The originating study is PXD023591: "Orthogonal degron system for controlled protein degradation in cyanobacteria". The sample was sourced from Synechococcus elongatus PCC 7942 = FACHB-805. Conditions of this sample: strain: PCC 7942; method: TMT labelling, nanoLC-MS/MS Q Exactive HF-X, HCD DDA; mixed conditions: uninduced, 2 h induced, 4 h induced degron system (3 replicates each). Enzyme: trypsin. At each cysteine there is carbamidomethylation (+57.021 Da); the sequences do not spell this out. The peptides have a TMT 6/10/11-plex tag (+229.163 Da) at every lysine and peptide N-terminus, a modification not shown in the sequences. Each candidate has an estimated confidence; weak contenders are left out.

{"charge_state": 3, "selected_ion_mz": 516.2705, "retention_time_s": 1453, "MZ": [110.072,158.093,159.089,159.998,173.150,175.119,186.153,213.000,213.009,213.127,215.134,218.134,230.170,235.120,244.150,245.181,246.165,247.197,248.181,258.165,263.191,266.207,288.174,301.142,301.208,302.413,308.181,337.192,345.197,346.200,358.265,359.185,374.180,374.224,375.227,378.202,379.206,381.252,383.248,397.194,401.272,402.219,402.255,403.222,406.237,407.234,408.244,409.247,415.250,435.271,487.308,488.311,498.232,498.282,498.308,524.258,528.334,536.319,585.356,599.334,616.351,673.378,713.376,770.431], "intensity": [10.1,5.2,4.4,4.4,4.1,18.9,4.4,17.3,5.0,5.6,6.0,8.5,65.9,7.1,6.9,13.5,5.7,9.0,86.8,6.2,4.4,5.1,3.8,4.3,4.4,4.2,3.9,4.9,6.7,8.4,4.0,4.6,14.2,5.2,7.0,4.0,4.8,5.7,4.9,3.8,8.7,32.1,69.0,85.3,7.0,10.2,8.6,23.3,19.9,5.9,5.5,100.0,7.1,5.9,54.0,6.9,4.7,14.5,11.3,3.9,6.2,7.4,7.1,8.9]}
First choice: GAGTM(+15.99)NPHTFLR (fairly confident, 90%)
PTMs: oxidation on M5
Calculated mass: 1545.7925 Da
Precursor mass error: -1.8 ppm
Bonds covered: 6 of 11
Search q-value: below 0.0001
Precursor neutral mass: 1545.790 Da
Order not shown by the fragments: G1-G3, T4-N6, F10-L11
What each peak is:
110.072 → imm(H)
158.093 → y1-NH3
175.119 → y1
230.170 → cleaved tag
337.192 → y5²⁺
415.250 → b3
435.271 → y3
498.282 → b4-H2O
536.319 → y4
599.334 → b5-CH4SO
673.378 → y5
713.376 → b6-CH4SO
770.431 → y6